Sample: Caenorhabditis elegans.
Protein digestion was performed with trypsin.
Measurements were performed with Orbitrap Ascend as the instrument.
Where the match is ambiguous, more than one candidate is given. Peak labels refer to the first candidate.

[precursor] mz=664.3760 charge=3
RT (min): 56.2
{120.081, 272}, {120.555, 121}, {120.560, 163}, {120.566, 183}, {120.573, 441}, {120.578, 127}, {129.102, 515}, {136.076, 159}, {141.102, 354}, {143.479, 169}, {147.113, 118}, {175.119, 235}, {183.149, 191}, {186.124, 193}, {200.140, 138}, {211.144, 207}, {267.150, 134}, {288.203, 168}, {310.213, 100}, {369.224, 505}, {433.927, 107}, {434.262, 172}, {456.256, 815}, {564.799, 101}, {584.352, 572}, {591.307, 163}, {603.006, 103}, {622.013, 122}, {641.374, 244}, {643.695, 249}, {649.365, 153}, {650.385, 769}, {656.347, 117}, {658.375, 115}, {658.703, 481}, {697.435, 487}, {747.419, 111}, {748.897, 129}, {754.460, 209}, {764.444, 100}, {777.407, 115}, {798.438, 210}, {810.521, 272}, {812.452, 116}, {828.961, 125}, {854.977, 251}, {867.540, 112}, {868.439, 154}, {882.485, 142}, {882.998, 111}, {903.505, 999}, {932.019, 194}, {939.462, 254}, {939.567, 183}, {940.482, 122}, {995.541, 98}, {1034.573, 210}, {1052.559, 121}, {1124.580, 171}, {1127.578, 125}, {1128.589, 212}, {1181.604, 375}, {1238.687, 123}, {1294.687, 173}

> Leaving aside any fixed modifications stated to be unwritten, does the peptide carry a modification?
Yes; carbamidomethylation on K1.

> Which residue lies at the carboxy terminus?
Arginine (R)

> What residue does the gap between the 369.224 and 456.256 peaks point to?
With a residue mass of 87.032, serine (S) matches the gap of 87.032.

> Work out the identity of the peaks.
175.119 is y1, 369.224 is y3, 456.256 is y4, 584.352 is y5, 697.435 is y6, 810.521 is y7, 939.567 is y8, 748.897 is y13++, 798.438 is y14++, 854.977 is y15++, 903.505 is y16++, 868.439 is b7, 1052.559 is b9, 1181.604 is b10, 591.307 is b10++, 1294.687 is b11, 658.375 is precursor-H2O+++, 658.703 is precursor-NH3+++, 183.149 is internal PL-CO, 211.144 is internal PL, 310.213 is internal PLV

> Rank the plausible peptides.
K(+57.02)PLVEEDALEILKSPPR [high, 85%]

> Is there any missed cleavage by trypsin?
1; cleavage was missed after K13.

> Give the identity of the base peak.
m/z 903.505 is y16++: the last 16 residues (PLVEEDALEILKSPPR), charge 2+.

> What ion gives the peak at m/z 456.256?
m/z 456.256 is y4: the last 4 residues (SPPR), charge 1+.